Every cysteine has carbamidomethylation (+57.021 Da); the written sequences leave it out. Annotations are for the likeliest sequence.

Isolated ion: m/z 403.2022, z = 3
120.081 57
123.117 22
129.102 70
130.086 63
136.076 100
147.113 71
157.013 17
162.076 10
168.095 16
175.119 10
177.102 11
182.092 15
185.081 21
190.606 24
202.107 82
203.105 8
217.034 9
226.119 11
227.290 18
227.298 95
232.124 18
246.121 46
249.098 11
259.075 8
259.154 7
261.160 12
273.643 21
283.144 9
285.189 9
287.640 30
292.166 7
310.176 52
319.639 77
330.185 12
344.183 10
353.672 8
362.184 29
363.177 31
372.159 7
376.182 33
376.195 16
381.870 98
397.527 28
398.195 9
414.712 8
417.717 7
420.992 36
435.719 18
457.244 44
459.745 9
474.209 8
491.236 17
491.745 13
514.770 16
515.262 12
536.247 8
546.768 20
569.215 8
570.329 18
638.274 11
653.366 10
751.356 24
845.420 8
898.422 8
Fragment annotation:
mz,ion
120.08,F immonium
129.10,y1-18
130.09,y1-17
136.08,Y immonium
147.11,y1
182.09,b3^2
226.12,b2
246.12,b4^2
261.16,LF internal
292.17,y2-18
310.18,y2
319.64,b5^2
363.18,b3
376.18,b6^2
381.87,parent-64^3
397.53,parent-17^3
457.24,y3
459.75,y7-64^2
474.21,b4-17
491.24,b4
491.75,y7^2
570.33,y4
638.27,b5
653.37,y5-64
751.36,b6
845.42,y6
898.42,b7
Best candidate: PQHQM[Oxidation]LFYK (confidence 0.99)
Mass error: -0.7 ppm
Intensity explained: 58%
Order not shown by the fragments: P1-Q2

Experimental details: Species: Homo sapiens. The proteins had been digested by trypsin. Instrument used: Orbitrap Exploris 480. Fragmentation used: HCD.